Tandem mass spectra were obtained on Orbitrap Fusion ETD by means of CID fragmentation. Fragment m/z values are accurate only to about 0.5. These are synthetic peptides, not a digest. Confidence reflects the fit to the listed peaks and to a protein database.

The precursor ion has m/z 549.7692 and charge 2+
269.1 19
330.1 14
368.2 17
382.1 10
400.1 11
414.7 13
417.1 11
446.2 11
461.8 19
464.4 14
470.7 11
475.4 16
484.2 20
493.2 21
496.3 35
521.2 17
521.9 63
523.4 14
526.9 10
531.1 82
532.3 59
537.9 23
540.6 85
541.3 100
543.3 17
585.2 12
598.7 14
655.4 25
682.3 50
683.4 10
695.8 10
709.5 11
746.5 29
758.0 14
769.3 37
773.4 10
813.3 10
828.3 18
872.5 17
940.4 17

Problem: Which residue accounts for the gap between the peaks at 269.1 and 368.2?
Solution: The residue mass of valine (V) is 99.1, which matches the gap of 99.1.

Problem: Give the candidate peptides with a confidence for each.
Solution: TGGNSWQVHL - very high, 99%

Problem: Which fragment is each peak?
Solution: 269.1 [y2], 330.1 [b4], 368.2 [y3], 400.1 [b5-NH3], 417.1 [b5], 470.7 [y8^2], 496.3 [y4], 540.6 [precursor-H2O^2], 585.2 [b6-H2O], 682.3 [y5], 683.4 [y5+i], 769.3 [y6], 813.3 [b8-NH3], 940.4 [y8]

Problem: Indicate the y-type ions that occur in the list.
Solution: y2, y3, y4, y5, y6 and y8.

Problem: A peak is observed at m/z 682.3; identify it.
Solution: m/z 682.3 is labelled y5, which refers to the last 5 residues (WQVHL), charge 1+.

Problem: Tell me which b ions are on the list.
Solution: b4 and b5.